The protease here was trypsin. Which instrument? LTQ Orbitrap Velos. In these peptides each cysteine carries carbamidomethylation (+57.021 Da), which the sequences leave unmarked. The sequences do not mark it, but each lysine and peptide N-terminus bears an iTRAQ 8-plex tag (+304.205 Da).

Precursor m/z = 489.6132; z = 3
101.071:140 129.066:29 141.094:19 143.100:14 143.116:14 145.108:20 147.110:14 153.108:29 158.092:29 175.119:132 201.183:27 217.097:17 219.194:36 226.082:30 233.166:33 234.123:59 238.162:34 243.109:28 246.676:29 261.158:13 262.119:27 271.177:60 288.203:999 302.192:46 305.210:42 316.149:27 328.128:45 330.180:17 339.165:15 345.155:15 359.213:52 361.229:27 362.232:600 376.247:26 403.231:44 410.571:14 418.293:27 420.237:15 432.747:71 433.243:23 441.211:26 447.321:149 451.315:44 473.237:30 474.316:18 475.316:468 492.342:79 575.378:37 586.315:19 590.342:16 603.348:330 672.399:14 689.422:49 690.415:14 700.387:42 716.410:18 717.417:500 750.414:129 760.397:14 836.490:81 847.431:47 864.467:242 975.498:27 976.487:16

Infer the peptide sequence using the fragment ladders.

With m/z 489.6132 and charge 3+, the precursor has a neutral mass of 1465.818 Da.

y series, C-terminal end first, starting from the mass of water plus a proton (19.018):
y1 175.119: +156.101 = R
y2 288.203: +113.084 = L/I
y3 403.231: +115.028 = D
y5 603.348: +200.117 = tentatively L/I + S, or T + V, order unknown
y6 750.414: +147.066 = F
y7 864.467: +114.053 = N
Remaining mass between the last y ion and MH+: 602.36 = a gap, left open

b ions: N-terminus first, starting mass one proton (1.007):
b1 362.232: +361.225 = G with the terminal +304.21
b2 475.316: +113.084 = L/I
b4 717.417: +242.101 = tentatively N + Q, order unknown

From b 475.316, y 864.467 and the neutral mass: 128.05 = Q

That gives GLQNF<200.117>DLR; these steps do not settle the rest. L stands for leucine or isoleucine, which have the same mass.

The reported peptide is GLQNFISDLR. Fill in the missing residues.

200.117: IS, 200.116 by calculation
The whole peptide comes to 1465.820 Da, against 1465.818 measured.

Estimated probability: 99%
What each peak is: 101.071 (immonium Q); 158.092 (y(1)-NH3); 175.119 (y(1)); 233.166 (internal-FI-CO); 234.123 (internal-NF-CO); 243.109 (internal-QN); 261.158 (internal-FI); 262.119 (internal-NF); 271.177 (y(2)-NH3); 288.203 (y(2)); 305.210 (intact tag); 316.149 (internal-ISD); 362.232 (b(1)); 403.231 (y(3)); 447.321 (a(2)); 473.237 (y(4)-NH3); 475.316 (b(2)); 575.378 (a(3)); 586.315 (y(5)-NH3); 603.348 (y(5)); 689.422 (a(4)); 700.387 (b(4)-NH3); 717.417 (b(4)); 750.414 (y(6)); 847.431 (y(7)-NH3); 864.467 (y(7)); 975.498 (y(8)-NH3)